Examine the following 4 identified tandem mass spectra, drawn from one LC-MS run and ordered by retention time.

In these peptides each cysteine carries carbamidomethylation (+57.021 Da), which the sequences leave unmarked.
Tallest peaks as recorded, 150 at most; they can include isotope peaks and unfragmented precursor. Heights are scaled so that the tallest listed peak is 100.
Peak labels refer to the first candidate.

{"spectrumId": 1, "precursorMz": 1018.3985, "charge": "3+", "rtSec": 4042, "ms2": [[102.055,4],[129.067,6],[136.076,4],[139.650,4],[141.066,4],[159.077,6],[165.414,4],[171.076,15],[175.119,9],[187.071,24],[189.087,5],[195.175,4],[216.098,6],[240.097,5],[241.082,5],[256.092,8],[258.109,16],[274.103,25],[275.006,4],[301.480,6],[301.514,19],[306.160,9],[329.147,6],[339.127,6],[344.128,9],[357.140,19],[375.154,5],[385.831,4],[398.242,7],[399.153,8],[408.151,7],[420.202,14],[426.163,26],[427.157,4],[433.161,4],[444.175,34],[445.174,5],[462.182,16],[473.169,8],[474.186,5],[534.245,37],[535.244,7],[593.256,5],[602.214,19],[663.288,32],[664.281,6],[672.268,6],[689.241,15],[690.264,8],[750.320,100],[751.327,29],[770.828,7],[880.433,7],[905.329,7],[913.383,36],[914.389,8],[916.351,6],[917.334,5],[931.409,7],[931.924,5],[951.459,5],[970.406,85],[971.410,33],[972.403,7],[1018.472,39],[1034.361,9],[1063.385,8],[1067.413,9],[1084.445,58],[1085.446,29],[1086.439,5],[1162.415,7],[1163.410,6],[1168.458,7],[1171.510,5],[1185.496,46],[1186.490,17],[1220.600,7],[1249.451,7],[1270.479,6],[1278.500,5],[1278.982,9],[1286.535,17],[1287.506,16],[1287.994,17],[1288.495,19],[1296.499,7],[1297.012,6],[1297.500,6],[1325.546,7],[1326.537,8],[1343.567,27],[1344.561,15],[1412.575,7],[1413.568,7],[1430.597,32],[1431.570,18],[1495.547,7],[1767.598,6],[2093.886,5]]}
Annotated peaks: 102.055 immonium E, 136.076 immonium Y, 159.077 a(2), 171.076 internal-ST-H2O, 175.119 y(1), 187.071 b(2), 189.087 internal-ST, 216.098 internal-QS, 240.097 internal-EQ-H2O, 256.092 b(3)-H2O, 258.109 internal-EQ, 274.103 b(3), 306.160 y(2), 344.128 internal-PMD, 357.140 b(4)-H2O, 375.154 b(4), 420.202 y(3), 444.175 b(5)-H2O, 445.174 b(5)-H2O isotope, 462.182 b(5), 473.169 internal-PMDE, 474.186 internal-SEEQ, 534.245 y(4), 535.244 y(4) isotope, 593.256 y(10)^2+, 602.214 internal-PMDEE, 663.288 y(5), 672.268 b(7)-H2O, 689.241 internal-PMDEES, 750.320 y(6), 751.327 y(6) isotope, 770.828 y(14)-H2O^2+, 913.383 y(7), 914.389 y(7) isotope, 970.406 y(8), 971.410 y(8) isotope, 1063.385 b(10), 1067.413 y(9)-NH3, 1084.445 y(9), 1085.446 y(9) isotope, 1168.458 y(10)-NH3, 1185.496 y(10), 1186.490 y(10) isotope, 1286.535 y(11), 1287.506 y(23)-H2O^2+, 1296.499 y(23)^2+, 1325.546 y(12)-H2O, 1326.537 y(12)-NH3, 1343.567 y(12), 1344.561 y(12) isotope, 1412.575 y(13)-H2O, 1413.568 y(13)-H2O isotope, 1430.597 y(13), 1495.547 b(14)
Best candidate: GESTSPMDEESSEEQSGTTNGYSENNMR, very high, 99%
PTMs: none
Molecular formula: C117H181N35O57S2
Precursor error: -1.5 ppm
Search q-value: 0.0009
Source protein: SUZ12 polycomb repressive complex 2 subunit (SUZ12, A0A8V1ADX2)

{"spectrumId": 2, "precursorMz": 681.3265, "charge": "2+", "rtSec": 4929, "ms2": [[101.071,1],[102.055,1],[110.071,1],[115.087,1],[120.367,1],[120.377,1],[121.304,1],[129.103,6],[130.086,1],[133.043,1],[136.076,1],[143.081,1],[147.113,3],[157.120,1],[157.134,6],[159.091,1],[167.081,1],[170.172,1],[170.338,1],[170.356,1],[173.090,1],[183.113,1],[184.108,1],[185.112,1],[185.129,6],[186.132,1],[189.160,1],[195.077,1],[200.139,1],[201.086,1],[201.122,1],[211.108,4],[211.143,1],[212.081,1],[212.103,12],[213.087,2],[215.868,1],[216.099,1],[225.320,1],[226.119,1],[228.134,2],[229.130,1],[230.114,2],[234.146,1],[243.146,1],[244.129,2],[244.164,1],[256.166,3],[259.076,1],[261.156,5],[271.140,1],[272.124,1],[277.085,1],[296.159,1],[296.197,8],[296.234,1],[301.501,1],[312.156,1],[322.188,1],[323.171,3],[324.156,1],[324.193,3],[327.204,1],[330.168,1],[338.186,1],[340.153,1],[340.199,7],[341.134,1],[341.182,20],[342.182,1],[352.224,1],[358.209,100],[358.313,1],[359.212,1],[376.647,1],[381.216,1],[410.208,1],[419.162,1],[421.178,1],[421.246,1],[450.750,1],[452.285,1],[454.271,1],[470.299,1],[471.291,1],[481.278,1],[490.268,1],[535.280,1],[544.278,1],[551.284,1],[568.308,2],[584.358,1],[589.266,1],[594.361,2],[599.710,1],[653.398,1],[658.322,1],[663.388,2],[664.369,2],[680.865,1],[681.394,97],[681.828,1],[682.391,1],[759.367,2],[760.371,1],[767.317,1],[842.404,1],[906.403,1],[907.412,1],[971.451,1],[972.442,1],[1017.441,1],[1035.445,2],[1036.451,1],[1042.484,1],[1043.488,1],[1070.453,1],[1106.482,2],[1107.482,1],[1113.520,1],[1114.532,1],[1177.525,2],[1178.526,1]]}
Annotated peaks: 102.055 immonium E, 129.103 y(1)-H2O, 130.086 y(1)-NH3, 136.076 immonium Y, 147.113 y(1), 157.134 a(2), 185.129 b(2), 186.132 b(2) isotope, 234.146 y(2), 256.166 b(3), 327.204 b(4), 381.216 y(3), 544.278 y(4), 589.266 y(10)^2+, 658.322 y(5), 759.367 y(6), 760.371 y(6) isotope, 842.404 y(7)-CH4SO, 906.403 y(7), 907.412 y(7) isotope, 971.451 y(8)-CH4SO, 1017.441 y(8)-H2O, 1035.445 y(8), 1036.451 y(8) isotope, 1042.484 y(9)-CH4SO, 1043.488 y(9)-CH4SO isotope, 1106.482 y(9), 1107.482 y(9) isotope, 1113.520 y(10)-CH4SO, 1114.532 y(10)-CH4SO isotope, 1177.525 y(10), 1178.526 y(10) isotope
Best candidate: ALAAEM(ox)TNYFSK, high, 90%
PTMs: oxidation on M6
Molecular formula: C60H92N14O20S
Precursor error: +3.8 ppm
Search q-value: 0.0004

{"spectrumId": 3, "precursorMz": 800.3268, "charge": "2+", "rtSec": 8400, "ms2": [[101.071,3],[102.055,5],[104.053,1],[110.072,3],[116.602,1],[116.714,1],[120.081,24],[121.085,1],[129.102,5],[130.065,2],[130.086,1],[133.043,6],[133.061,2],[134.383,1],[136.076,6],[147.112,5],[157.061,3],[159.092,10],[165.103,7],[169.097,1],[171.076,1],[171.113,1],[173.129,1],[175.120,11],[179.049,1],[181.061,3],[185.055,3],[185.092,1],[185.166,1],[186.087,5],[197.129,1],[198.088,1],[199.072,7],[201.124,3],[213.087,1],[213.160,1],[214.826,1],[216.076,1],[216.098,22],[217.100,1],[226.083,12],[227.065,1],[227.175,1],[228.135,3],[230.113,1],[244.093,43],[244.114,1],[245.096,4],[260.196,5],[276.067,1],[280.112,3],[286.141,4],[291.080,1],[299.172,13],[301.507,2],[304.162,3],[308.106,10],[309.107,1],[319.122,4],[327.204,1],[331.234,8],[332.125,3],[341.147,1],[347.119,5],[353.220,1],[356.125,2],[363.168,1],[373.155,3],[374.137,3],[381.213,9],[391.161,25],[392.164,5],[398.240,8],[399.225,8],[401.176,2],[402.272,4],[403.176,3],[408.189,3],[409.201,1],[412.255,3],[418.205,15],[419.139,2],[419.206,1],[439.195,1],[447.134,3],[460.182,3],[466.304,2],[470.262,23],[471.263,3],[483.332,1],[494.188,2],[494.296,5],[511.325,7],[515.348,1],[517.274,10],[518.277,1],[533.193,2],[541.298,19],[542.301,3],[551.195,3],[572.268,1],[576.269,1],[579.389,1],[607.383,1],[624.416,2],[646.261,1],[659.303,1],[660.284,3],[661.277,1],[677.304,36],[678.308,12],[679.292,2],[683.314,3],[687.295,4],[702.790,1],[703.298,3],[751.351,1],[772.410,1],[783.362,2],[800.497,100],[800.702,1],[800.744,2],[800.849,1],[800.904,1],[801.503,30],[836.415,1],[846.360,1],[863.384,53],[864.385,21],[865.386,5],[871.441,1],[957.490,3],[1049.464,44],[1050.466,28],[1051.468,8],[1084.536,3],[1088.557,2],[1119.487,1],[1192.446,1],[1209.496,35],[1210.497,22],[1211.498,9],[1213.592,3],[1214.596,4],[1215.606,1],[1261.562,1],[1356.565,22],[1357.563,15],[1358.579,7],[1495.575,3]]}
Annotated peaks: 102.055 immonium E, 120.081 immonium F, 121.085 immonium F isotope, 133.043 immonium C(cam), 159.092 immonium W, 175.120 y(1), 216.098 a(2), 217.100 a(2) isotope, 226.083 b(2)-H2O, 227.065 b(2)-NH3, 244.093 b(2), 245.096 b(2) isotope, 280.112 internal-FC-CO, 304.162 y(2), 308.106 internal-FC, 309.107 internal-FC isotope, 319.122 internal-CW-CO, 347.119 internal-CW, 363.168 a(3), 373.155 b(3)-H2O, 374.137 b(3)-NH3, 391.161 b(3), 392.164 b(3) isotope, 401.176 y(3)-NH3, 418.205 y(3), 419.206 y(3) isotope, 494.188 internal-FCW, 517.274 y(4), 518.277 y(4) isotope, 551.195 b(4), 660.284 y(5)-NH3, 677.304 y(5), 678.308 y(5) isotope, 846.360 y(6)-NH3, 863.384 y(6), 864.385 y(6) isotope, 865.386 y(6) 2nd isotope, 1049.464 y(7), 1050.466 y(7) isotope, 1051.468 y(7) 2nd isotope, 1209.496 y(8), 1210.497 y(8) isotope, 1211.498 y(8) 2nd isotope, 1356.565 y(9), 1357.563 y(9) isotope
Best candidate: NEFCWWCVNER, very high, 99%
PTMs: only the fixed ones
Molecular formula: C70H94N20O20S2
Precursor error: -0.3 ppm
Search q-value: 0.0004
Source protein: S1 RNA-binding domain-containing protein 1 (SRBD1, A0A8V0YZG8)

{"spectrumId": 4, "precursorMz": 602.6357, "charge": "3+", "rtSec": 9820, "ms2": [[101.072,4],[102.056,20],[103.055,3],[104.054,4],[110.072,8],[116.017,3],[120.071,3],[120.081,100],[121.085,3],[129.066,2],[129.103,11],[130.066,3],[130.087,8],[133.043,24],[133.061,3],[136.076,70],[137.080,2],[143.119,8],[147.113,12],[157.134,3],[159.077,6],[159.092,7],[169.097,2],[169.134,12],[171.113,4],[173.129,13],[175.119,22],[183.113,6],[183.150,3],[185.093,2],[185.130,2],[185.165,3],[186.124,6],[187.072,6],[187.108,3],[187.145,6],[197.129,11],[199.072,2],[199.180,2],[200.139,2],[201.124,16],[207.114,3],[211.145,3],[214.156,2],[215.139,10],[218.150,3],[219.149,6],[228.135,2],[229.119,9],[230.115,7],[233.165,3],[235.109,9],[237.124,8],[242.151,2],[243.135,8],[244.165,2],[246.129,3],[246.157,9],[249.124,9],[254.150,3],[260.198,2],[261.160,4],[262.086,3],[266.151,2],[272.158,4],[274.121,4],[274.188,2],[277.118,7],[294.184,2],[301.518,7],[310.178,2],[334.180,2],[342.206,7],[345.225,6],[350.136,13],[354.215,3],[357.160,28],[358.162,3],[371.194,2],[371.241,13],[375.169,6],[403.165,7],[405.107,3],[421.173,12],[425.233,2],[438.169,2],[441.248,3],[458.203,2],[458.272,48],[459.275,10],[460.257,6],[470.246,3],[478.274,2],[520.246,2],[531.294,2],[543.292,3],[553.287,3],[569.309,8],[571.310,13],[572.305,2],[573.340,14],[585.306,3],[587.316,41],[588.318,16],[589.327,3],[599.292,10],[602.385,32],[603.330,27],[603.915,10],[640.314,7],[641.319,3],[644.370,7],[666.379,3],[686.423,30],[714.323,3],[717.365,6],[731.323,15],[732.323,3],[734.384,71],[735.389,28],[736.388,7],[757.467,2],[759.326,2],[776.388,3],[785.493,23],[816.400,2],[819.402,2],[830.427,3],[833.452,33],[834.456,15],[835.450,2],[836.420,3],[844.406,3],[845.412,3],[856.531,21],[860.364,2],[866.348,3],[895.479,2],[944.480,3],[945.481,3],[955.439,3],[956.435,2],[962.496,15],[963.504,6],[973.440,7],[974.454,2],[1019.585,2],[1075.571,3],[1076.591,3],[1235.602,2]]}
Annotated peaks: 102.056 immonium E, 120.081 immonium F, 121.085 immonium F isotope, 133.043 immonium C(cam), 175.119 y(1), 185.093 internal-SP, 186.124 y(3)^2+, 187.145 a(2), 197.129 b(2)-H2O, 201.124 internal-EV-CO, 215.139 b(2), 229.119 internal-EV, 243.135 internal-LE, 246.129 internal-CL-CO, 249.124 internal-FE-CO, 262.086 internal-TC, 274.121 internal-CL, 274.188 y(2), 277.118 internal-FE, 342.206 internal-LEV, 354.215 y(3)-NH3, 357.160 b(3)-H2O, 358.162 b(3)-H2O isotope, 371.241 y(3), 375.169 b(3), 403.165 internal-CLE, 441.248 y(4)-NH3, 458.272 y(4), 459.275 y(4) isotope, 470.246 internal-PVCL, 553.287 b(5)-H2O, 569.309 y(5)-H2O, 587.316 y(5), 588.318 y(5) isotope, 589.327 y(5) 2nd isotope, 731.323 b(6), 732.323 b(6) isotope, 734.384 y(6), 735.389 y(6) isotope, 736.388 y(6) 2nd isotope, 833.452 y(7), 834.456 y(7) isotope, 844.406 b(7), 845.412 b(7) isotope, 944.480 y(8)-H2O, 945.481 y(8)-H2O isotope, 955.439 b(8)-H2O, 956.435 b(8)-H2O isotope, 962.496 y(8), 963.504 y(8) isotope, 1075.571 y(9), 1235.602 y(10)
Best candidate: LTCPVCLEVFESPVR, very high, 99%
PTMs: only the fixed ones
Molecular formula: C79H128N20O24S2
Precursor error: +0.1 ppm
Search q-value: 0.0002
Likely interfering peptide: DAYAVLLDAVR, charge 2, m/z 603.33; its peaks: 187.072 b(2), 345.225 y(3), 350.136 b(3), 421.173 b(4), 573.340 y(5), 686.423 y(6), 785.493 y(7), 856.531 y(8), 1019.585 y(9)

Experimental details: The sample: organism: Gallus gallus; fraction: high-pH fraction 7. Digest: trypsin. MS/MS on Q Exactive, fragmentation by HCD.